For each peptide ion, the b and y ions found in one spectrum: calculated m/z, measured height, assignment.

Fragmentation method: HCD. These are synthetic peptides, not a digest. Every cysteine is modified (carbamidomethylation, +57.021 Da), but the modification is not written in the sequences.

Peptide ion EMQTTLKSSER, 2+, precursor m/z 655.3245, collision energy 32
175.119 38 y1
261.090 13 b2
303.664 3 y5(2+)
304.162 5 y2
389.149 20 b3
391.194 13 y3
410.730 5 y7(2+)
461.254 20 y8(2+)
478.226 67 y4
490.197 8 b4
525.283 43 y9(2+)
590.803 43 y10(2+)
606.321 82 y5
719.405 57 y6
820.452 75 y7
921.500 100 y8
1049.559 43 y9
1135.530 2 b10
1180.599 2 y10

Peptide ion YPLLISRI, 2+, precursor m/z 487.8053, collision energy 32
261.123 19 b2
288.203 1 y2
374.207 8 b3
375.235 18 y3
406.274 41 y7(2+)
487.292 3 b4
488.319 56 y4
601.403 100 y5
714.487 75 y6
811.540 24 y7

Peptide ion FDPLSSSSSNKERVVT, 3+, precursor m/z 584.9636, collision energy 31
120.066 11 y1
219.134 7 y2
263.103 29 b2
360.155 3 b3
466.762 1 y8(2+)
474.303 4 y4
510.278 3 y9(2+)
553.794 4 y10(2+)
597.310 12 y11(2+)
603.346 7 y5
640.826 91 y12(2+)
697.368 42 y13(2+)
731.441 3 y6
745.894 100 y14(2+)
803.408 11 y15(2+)
845.484 3 y7
932.516 4 y8
1019.548 3 y9
1106.580 3 y10
1193.612 3 y11
1280.644 7 y12

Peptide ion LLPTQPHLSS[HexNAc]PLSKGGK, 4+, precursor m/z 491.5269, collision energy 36
147.113 59 y1
197.127 5 y6(3+)
204.134 20 y2
227.175 84 b2
261.156 74 y3
343.713 25 y7(2+)
389.251 26 y4
476.283 64 y5
494.285 7 b9(2+)
589.367 9 y6
606.332 6 b16(3+)
657.357 9 y11(2+)
686.420 100 y7

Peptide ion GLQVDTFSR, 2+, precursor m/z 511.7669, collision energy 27
171.113 49 b2
175.119 5 y1
262.151 16 y2
299.171 70 b3
313.151 3 y5(2+)
398.240 8 b4
409.219 23 y3
426.714 25 y7(2+)
483.256 2 y8(2+)
510.267 34 y4
625.294 87 y5
724.362 100 y6
852.421 41 y7

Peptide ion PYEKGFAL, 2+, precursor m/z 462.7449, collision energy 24
132.102 93 y1
203.139 43 y2
261.123 54 b2
350.207 2 y3
361.679 12 b6(2+)
390.166 21 b3
397.198 94 b7(2+)
414.219 3 y7(2+)
518.261 11 b4
535.324 21 y5
575.282 6 b5
664.366 88 y6
722.351 20 b6
793.388 44 b7
827.430 100 y7

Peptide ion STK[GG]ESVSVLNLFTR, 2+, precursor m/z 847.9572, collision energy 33
175.119 8 y1
189.087 3 b2
276.167 6 y2
423.235 15 y3
431.225 21 b3
536.319 9 y4
560.267 10 b4
650.362 18 y5
746.368 8 b6
753.917 12 y12(2+)
763.446 34 y6
833.400 3 b7
862.515 25 y7
949.547 100 y8
1048.615 39 y9
1135.647 98 y10
1264.690 76 y11
1506.828 4 y12

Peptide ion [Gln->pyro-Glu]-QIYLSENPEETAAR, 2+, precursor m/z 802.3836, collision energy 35
175.119 27 y1
225.123 4 b2
246.156 5 y2
317.193 8 y3
387.193 10 y7(2+)
388.187 54 b3
418.241 23 y4
444.215 5 y8(2+)
501.271 12 b4
547.283 15 y5
588.303 10 b5
676.326 9 y6
773.379 100 y7
887.422 53 y8
928.441 11 b8
1016.464 47 y9
1103.496 85 y10
1216.580 7 y11

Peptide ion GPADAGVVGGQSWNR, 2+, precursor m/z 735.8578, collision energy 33
155.081 22 b2
175.119 7 y1
226.119 16 b3
289.162 4 y2
341.146 35 b4
412.183 13 b5
469.204 7 b6
475.241 4 y3
562.273 9 y4
568.273 10 b7
667.341 3 b8
690.332 3 y5
707.347 1 y14(2+)
747.353 15 y6
804.375 86 y7
903.443 100 y8
1002.512 19 y9
1059.533 64 y10
1130.570 27 y11
1245.597 18 y12
1316.634 10 y13

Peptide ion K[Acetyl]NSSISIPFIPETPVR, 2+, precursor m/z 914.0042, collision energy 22
285.156 4 b2
371.240 3 y3
372.188 3 b3
459.220 2 b4
472.288 2 y4
572.304 7 b5
659.336 4 b6
698.383 55 y6
772.420 19 b7
811.467 3 y7
958.536 1 y8
1016.541 2 b9
1055.588 100 y9
1129.625 13 b10
1168.672 6 y10
1255.704 17 y11
1368.789 2 y12
1455.821 2 y13
1542.853 3 y14

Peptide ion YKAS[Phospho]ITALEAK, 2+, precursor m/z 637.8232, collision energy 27
147.113 31 y1
218.150 76 y2
292.166 100 b2
347.193 27 y3
363.203 29 b3
460.277 15 y4
530.201 5 b4
531.314 18 y5
556.292 45 y10(2+)
632.361 59 y6
744.333 5 b6
745.445 24 y7
912.444 27 y8
928.454 16 b8
983.481 74 y9
1057.497 33 b9
1128.534 8 b10

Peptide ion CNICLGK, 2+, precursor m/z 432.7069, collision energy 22
147.113 69 y1
204.134 90 y2
275.081 72 b2
295.670 2 y5(2+)
317.218 46 y3
352.692 4 y6(2+)
388.165 37 b3
477.249 100 y4
548.196 15 b4
590.333 99 y5
661.280 7 b5
704.376 31 y6

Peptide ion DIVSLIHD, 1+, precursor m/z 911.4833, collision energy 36
229.118 23 b2
271.104 100 y2
328.187 17 b3
384.188 19 y3
415.219 20 b4
497.272 3 y4
528.303 6 b5
584.304 5 y5
641.387 1 b6